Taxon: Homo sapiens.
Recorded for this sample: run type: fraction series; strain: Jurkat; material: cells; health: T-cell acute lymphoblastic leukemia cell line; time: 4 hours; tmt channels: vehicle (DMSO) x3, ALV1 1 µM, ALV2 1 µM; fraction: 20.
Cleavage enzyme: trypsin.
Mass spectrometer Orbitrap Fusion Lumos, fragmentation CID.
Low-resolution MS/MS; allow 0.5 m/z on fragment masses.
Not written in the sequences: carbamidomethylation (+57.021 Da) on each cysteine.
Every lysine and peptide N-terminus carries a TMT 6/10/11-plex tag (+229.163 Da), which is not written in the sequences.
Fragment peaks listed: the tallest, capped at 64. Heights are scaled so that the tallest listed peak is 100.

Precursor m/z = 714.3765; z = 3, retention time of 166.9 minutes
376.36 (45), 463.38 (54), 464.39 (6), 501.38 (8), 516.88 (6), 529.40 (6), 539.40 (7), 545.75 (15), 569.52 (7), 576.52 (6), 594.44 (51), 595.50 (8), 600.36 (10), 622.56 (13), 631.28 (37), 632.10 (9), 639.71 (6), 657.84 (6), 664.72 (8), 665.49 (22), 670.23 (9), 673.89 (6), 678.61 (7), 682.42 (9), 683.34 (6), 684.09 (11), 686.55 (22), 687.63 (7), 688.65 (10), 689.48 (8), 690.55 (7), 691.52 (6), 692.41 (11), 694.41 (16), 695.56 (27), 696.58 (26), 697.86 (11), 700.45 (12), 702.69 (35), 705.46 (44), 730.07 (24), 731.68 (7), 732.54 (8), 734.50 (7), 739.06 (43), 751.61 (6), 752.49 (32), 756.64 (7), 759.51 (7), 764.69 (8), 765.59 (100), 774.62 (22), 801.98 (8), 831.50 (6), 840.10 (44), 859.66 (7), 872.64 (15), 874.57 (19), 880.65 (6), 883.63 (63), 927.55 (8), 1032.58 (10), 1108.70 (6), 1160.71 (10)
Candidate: LWTELCQTQSAMSK
Match confidence: 99%
PTMs: only the fixed ones; Molecular formula: C87[13C]8H155N21[15N]2O28S2; Calculated monoisotopic mass: 2140.1062 Da; Precursor error: +0.7 ppm; Matched intensity: 65%; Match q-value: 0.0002; Protein's organism: Homo sapiens; Precursor neutral mass: 2140.108 Da; Residues whose order the peaks leave open: L1-W2
Explained peaks: y1 at 376.36, y2 at 463.38, y2 iso1 at 464.39, a2 at 501.38, b2 at 529.40, y3 at 594.44, y3 iso1 at 595.50, b8-H2O^2 at 622.56, b8^2 at 631.28, y4 at 665.49, b9-H2O^2 at 686.55, b9^2 at 695.56, b10-H2O^2 at 730.07, y5-H2O at 734.50, b10^2 at 739.06, y5 at 752.49, y11^2 at 756.64, b4 at 759.51, b11-H2O^2 at 765.59, b11^2 at 774.62, b12^2 at 840.10, b5 at 872.64, b13-H2O^2 at 874.57, y6 at 880.65, b13^2 at 883.63, b6 at 1032.58, b7 at 1160.71